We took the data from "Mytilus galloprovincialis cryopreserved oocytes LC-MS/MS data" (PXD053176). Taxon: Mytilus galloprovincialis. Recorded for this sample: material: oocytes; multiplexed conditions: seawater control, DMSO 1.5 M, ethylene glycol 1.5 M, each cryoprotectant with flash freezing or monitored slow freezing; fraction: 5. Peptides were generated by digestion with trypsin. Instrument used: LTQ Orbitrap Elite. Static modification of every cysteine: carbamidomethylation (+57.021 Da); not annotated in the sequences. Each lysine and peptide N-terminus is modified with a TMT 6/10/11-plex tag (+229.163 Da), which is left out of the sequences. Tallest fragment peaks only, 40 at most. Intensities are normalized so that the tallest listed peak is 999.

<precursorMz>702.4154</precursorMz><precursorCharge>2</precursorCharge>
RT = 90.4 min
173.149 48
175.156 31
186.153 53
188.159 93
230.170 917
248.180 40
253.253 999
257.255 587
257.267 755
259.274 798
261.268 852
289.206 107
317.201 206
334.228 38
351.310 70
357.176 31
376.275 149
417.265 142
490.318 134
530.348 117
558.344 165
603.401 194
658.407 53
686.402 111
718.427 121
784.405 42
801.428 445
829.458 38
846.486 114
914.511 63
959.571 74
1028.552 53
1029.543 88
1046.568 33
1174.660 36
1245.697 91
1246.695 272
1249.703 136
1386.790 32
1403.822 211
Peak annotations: 230.170 (whole tag); 801.428 (b5); 1403.822 (p); 317.201 (b1); 603.401 (y3); 558.344 (b3); 376.275 (y1); 417.265 (a2); 490.318 (y2); 718.427 (y4); 530.348 (a3); 846.486 (y5); 686.402 (b4); 289.206 (a1); 959.571 (y6); 914.511 (b6); 658.407 (a4); 1028.552 (b7); 784.405 (b5-NH3); 829.458 (y5-NH3); 357.176 (int(LQD))
Candidates, best first:
1) SQLQDLNK - near certain
PTMs: only the fixed ones; Chemical formula: C55[13C]8H108N14[15N]2O19; Theoretical neutral mass: 1402.8186 Da; Intensity explained: 41%; From protein: Ribosome-binding protein 1 (MGAL_10B058790, A0A8B6CZE9); Taxon: Mytilus galloprovincialis; Residues whose order the peaks leave open: none